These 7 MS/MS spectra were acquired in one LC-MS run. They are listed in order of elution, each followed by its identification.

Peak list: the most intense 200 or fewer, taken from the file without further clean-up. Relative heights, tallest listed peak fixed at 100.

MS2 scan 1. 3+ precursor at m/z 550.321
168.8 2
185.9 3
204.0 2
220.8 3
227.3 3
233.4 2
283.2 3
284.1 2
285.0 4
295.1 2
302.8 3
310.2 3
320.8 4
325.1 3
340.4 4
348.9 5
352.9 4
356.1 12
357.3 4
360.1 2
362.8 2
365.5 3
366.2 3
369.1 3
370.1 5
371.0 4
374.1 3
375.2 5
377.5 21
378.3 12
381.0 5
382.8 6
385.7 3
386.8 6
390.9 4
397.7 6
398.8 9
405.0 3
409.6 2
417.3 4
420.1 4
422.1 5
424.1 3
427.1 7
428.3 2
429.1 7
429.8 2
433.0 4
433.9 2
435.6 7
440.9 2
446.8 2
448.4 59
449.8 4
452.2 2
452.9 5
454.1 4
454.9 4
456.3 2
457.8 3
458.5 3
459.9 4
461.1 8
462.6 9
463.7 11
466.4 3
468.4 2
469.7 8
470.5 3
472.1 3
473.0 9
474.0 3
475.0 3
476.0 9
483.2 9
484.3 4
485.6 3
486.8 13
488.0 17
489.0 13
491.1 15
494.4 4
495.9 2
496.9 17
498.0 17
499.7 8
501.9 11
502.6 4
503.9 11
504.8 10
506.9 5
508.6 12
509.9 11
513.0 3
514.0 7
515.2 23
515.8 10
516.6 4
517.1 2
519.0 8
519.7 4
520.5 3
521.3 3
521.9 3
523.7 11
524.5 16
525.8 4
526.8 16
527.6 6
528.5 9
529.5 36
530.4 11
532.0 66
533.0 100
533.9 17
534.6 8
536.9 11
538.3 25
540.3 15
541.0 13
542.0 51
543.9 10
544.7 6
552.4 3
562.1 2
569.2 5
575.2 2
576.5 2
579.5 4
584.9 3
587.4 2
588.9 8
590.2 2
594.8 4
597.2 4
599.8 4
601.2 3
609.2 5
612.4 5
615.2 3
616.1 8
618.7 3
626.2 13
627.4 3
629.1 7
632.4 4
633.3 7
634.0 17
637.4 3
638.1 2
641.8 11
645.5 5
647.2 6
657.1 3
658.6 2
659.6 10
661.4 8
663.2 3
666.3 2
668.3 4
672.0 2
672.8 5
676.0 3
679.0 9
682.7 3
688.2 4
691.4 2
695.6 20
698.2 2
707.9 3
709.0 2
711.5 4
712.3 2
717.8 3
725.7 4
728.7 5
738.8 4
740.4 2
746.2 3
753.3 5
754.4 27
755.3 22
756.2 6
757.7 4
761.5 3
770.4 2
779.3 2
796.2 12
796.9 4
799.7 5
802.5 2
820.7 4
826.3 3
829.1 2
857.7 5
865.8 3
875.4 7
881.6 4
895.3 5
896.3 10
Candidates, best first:
- AAAAAAVAAAGVPALVQAR (90%)
Assignments: b5 or y3-H2O = 356.1 | b11^2 = 398.8 | b12^2 = 448.4 | y10^2 = 491.1 | b13^2 = 496.9 | y11^2 = 526.8 | b14^2 = 532.0 | b15^2 = 588.9 | b9 = 668.3 | y7 = 754.4

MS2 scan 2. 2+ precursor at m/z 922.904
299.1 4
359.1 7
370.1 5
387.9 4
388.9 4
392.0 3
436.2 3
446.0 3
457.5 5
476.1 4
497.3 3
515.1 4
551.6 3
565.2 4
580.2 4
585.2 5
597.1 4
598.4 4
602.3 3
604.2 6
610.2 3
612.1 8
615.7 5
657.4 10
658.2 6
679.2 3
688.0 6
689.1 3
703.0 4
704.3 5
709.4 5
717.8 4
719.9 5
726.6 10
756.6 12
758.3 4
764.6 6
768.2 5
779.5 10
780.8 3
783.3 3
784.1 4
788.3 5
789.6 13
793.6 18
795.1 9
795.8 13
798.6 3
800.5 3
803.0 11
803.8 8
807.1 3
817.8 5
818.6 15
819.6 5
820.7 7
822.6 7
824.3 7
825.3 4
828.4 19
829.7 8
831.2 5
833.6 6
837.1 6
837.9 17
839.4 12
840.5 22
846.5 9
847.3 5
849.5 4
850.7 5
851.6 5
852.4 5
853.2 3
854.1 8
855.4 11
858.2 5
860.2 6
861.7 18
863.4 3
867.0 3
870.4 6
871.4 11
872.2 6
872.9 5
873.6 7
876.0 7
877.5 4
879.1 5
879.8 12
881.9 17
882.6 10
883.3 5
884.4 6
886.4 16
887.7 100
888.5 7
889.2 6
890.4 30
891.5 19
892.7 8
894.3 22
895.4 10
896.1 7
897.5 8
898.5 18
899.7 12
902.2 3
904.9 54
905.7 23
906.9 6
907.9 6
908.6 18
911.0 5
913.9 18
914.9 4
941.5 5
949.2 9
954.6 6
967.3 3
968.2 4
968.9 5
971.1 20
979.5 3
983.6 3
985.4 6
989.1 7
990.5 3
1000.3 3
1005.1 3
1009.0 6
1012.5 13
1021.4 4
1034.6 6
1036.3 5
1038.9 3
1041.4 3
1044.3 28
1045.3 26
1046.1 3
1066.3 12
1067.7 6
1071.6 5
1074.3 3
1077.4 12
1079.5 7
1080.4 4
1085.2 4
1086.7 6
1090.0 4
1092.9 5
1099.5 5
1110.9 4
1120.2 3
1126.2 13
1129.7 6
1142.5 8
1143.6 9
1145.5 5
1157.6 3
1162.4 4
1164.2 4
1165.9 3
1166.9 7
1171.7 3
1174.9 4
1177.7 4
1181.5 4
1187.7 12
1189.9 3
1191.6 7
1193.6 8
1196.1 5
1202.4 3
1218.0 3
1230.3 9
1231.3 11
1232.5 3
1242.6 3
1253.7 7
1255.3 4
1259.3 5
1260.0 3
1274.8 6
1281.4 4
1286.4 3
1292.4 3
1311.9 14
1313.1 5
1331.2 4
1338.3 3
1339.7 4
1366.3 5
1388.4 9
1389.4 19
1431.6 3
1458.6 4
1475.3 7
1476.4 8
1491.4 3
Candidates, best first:
- GLAQSGTWGC[Carbamidomethyl]FDEFNR (90%)
Assignments: y3 = 436.2 | b6-NH3 = 497.3 | y4 = 565.2 | y14^2 = 837.9 | b9-H2O = 840.5 | y15^2 = 894.3 | precursor-H2O^2 = 913.9 | y8 = 1044.3 | y9 = 1230.3 | y11 = 1388.4

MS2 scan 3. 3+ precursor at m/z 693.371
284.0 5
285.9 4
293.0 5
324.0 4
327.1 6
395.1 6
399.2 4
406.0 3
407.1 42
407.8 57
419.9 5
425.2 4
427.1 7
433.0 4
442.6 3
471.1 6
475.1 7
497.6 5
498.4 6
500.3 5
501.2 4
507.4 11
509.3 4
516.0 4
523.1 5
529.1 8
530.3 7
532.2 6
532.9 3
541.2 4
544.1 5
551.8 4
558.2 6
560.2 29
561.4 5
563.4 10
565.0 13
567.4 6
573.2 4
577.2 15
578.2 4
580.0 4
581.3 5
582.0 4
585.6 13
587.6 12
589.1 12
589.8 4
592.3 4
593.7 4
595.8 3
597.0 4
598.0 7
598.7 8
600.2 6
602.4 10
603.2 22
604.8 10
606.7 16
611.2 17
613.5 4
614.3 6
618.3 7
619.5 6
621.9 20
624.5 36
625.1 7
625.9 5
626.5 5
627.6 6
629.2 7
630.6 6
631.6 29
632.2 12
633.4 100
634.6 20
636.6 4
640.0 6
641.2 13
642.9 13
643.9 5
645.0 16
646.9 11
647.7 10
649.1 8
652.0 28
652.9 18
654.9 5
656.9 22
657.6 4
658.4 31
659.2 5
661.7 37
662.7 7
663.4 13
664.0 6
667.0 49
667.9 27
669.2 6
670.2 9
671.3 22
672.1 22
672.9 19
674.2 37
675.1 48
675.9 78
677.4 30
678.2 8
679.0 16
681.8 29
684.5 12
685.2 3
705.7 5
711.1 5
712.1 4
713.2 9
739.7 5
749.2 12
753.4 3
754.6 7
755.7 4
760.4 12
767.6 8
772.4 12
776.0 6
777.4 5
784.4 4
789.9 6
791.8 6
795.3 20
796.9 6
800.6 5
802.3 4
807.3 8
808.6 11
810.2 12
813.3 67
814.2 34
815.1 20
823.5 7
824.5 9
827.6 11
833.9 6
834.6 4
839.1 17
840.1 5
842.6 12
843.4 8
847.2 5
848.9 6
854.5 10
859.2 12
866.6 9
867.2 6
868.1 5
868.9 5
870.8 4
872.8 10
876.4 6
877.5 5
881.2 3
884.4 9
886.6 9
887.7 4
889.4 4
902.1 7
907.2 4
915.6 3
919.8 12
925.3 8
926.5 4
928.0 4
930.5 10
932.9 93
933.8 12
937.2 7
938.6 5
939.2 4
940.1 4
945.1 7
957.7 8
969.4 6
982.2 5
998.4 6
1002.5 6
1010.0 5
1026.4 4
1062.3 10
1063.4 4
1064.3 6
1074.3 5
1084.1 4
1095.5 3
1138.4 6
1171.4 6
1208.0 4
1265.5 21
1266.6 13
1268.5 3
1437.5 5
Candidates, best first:
- TLFGALHLNLGGAPEGPAGTGK (99%)
Assignments: y9^2 = 407.1 | b11-H2O^2 = 560.2 | b6 = 603.2 | b13-H2O^2 = 624.5 | b13^2 = 633.4 | y15^2 = 670.2 | b14^2 = 681.8 | y9-H2O or y17^2 = 795.3 | y9 = 813.3 | y9 M+1 = 814.2 | y19^2 or b18^2 = 859.2 | y10 = 884.4 | y20^2 = 932.9 | y12 = 998.4 | b13 = 1265.5 | b13 M+1 = 1266.6

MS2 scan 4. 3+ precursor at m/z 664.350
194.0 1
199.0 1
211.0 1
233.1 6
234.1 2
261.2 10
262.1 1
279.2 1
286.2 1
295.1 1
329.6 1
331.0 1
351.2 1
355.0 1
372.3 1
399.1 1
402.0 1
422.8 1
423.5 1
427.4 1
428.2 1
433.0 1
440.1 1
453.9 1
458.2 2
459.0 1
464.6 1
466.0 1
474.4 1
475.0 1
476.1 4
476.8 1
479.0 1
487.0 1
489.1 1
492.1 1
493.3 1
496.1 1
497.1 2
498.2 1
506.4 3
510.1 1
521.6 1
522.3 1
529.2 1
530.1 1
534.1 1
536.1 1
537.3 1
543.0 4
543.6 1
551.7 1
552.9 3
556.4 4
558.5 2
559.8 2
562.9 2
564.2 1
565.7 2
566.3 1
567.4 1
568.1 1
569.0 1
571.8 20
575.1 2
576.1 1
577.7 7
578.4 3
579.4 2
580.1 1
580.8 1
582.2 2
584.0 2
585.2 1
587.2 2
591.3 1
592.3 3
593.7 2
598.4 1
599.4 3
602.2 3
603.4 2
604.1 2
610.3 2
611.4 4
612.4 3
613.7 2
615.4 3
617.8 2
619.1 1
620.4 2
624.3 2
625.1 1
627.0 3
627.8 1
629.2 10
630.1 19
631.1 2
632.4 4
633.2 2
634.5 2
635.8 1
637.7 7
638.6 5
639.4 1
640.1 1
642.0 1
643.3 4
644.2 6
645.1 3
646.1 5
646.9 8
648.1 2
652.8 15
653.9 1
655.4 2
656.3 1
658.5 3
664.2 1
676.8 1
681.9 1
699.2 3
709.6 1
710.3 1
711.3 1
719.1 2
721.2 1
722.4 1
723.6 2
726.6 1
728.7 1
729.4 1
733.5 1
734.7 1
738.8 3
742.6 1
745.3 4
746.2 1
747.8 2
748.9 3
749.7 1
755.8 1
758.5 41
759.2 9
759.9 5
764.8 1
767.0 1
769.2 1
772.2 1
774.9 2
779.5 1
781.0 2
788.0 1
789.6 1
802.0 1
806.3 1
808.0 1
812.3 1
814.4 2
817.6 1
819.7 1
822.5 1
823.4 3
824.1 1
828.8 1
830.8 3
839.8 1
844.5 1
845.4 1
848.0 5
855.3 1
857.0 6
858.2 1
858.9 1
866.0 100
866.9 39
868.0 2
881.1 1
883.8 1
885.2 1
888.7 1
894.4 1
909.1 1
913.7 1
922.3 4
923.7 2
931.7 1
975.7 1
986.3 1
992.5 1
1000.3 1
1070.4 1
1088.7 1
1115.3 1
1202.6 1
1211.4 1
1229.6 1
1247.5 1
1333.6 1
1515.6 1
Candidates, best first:
- FLSQPFQVAEVFTGHVGK (99%)
Assignments: a2 = 233.1 | b2 = 261.2 | b4-H2O = 458.2 | b4 = 476.1 | y5 = 497.1 | precursor-H2O^3 = 658.5 | y7 = 745.3 | y7 M+1 = 746.2 | y14^2 = 758.5 | y16^2 = 866.0

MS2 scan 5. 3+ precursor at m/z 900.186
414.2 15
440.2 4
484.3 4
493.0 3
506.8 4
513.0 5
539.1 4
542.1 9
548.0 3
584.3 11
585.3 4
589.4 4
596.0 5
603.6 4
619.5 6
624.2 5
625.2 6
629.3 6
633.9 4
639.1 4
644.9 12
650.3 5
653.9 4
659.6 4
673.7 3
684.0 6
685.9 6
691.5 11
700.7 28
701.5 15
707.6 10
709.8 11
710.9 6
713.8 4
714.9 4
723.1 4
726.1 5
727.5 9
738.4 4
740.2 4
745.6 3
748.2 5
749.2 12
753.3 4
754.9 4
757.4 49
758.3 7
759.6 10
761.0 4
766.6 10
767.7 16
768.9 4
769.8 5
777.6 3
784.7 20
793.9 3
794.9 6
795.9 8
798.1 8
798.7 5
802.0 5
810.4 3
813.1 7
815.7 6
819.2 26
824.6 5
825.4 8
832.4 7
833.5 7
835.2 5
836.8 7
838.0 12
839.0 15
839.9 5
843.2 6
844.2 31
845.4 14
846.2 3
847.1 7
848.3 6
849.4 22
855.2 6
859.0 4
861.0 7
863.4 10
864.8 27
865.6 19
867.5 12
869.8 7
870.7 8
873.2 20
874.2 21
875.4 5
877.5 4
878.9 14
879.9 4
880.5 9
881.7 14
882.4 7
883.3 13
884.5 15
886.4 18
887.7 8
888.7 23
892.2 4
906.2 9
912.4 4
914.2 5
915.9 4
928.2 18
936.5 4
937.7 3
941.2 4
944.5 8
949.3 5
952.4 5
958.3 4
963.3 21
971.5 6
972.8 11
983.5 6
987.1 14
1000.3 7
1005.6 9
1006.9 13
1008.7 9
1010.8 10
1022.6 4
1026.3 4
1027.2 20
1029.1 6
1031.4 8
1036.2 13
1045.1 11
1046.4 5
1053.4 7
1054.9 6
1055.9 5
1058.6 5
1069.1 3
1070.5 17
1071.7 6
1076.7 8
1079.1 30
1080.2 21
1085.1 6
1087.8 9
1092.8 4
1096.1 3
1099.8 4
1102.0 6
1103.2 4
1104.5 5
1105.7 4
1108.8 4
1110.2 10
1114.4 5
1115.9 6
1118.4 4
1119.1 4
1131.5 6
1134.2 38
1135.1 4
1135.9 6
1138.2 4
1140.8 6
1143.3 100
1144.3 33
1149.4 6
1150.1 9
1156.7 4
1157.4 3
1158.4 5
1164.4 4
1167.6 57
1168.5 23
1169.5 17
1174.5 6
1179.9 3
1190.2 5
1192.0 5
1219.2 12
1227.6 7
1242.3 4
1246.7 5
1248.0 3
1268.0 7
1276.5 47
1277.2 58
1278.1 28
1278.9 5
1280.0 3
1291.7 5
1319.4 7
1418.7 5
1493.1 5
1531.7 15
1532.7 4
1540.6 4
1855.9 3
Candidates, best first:
- SVTIPVIGGHSGVTIIPLLSQSQPAVK (99%)
Assignments: y4 = 414.2 | y5 = 542.1 | y11^2 = 584.3 | y6 = 629.3 | b15^2 = 709.8 | y7 = 757.4 | y7 M+1 = 758.3 | b16^2 = 766.6 | y8 = 844.2 | y8 M+1 = 845.4 | b19^2 = 928.2 | y10 = 1070.5 | y10 M+1 = 1071.7 | b22^2 = 1079.1 | b23-H2O^2 = 1134.2 | b23^2 = 1143.3 | y23^2 = 1150.1 | y11 = 1167.6 | y11 M+1 = 1168.5 | b26^2 = 1277.2 | b15 = 1418.7 | b16 = 1531.7 | b16 M+1 = 1532.7

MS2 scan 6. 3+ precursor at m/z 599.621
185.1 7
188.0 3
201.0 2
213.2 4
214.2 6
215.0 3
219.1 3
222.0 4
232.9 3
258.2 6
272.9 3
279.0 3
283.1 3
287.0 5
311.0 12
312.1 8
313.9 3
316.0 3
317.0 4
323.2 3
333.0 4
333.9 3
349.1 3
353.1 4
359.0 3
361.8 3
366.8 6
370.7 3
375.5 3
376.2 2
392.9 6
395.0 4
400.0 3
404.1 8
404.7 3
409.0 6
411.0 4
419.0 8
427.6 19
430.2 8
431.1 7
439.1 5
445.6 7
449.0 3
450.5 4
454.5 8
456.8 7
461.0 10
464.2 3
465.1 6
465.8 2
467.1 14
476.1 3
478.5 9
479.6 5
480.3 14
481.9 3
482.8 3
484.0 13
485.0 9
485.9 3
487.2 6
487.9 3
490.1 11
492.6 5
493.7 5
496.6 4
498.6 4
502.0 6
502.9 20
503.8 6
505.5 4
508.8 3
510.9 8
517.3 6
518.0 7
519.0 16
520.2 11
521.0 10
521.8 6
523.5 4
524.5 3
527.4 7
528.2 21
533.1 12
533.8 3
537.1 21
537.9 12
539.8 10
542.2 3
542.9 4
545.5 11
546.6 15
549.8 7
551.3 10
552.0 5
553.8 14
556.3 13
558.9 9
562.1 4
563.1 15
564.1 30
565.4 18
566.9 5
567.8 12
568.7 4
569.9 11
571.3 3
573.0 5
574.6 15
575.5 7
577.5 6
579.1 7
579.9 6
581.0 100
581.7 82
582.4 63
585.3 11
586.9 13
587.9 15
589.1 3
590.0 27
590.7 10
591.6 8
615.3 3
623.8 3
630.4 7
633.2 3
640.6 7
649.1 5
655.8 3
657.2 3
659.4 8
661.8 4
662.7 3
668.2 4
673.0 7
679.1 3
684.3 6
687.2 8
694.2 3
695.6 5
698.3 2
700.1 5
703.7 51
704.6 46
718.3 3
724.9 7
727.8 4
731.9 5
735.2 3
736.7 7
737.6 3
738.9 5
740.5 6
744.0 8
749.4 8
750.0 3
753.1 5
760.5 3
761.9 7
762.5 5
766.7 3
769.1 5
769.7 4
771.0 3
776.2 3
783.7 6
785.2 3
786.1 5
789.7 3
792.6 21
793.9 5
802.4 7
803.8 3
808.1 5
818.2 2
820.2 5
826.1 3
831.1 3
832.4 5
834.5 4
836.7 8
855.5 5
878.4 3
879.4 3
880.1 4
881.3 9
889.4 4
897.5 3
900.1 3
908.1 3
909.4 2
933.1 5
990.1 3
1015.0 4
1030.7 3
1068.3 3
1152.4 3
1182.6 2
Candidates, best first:
- LVVIDFMATWC[Carbamidomethyl]GPC[Carbamidomethyl]K (90%)
Assignments: b2 = 213.2 | y3 = 404.1 | y7^2 = 454.5 | y4 = 461.0 | y8^2 = 490.1

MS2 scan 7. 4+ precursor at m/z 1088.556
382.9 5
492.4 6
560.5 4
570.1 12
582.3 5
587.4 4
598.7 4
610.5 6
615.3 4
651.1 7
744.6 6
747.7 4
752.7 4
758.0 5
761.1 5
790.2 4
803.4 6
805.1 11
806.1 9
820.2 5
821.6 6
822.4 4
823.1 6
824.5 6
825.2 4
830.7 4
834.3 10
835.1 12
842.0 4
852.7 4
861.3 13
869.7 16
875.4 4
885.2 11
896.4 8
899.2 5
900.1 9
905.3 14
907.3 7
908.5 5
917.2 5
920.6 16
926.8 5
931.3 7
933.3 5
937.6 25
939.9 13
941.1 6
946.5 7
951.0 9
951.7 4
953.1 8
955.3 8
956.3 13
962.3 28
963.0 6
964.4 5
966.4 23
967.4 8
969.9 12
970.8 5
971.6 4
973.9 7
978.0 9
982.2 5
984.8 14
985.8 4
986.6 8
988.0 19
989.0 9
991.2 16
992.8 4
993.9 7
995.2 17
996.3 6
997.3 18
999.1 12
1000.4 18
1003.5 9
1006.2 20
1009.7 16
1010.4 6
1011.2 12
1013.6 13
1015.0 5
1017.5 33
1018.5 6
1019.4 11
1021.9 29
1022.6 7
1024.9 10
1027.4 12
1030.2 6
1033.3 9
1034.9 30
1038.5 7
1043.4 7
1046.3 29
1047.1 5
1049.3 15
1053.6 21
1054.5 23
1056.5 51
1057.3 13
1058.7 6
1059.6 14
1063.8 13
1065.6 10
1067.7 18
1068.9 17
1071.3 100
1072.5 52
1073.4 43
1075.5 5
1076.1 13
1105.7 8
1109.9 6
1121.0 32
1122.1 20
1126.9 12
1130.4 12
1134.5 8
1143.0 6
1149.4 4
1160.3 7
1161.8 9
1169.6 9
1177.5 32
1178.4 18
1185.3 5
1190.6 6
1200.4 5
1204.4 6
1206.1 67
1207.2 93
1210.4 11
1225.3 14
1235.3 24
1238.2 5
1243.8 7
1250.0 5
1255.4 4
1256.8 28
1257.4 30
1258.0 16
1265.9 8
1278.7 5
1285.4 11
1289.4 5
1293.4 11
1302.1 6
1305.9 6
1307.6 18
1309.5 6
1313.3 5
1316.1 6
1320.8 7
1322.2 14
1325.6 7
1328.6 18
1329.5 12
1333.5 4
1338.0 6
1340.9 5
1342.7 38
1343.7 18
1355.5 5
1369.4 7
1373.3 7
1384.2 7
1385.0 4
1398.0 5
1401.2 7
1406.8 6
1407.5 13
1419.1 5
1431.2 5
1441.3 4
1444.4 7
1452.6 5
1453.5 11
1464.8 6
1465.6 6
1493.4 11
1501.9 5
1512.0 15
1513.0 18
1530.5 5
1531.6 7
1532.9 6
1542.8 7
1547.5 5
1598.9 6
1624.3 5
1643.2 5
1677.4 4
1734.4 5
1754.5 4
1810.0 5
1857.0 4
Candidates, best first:
- KLVIQTC[Carbamidomethyl]QNQDPLEATTGLVPLFGIDVWEHAYYLQYK (90%)
Assignments: b5 = 582.3 | b16^2 = 920.6 | y15^2 = 966.4 | b19^2 = 1056.5 | y18^2 = 1121.0 | y19^2 = 1177.5 | y20^2 = 1206.1 | y21^2 = 1256.8 | y22^2 = 1307.6 | b11 = 1328.6 | b11 M+1 = 1329.5 | y23^2 = 1342.7

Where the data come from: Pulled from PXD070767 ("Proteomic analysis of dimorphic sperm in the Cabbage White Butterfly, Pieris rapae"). The sample under study is from Pieris rapae rapae. Sample conditions: health: wild-caught adult male. The protease used was trypsin. Setup: Orbitrap Fusion Lumos, CID. MS2 resolution: low (0.5 m/z tolerance).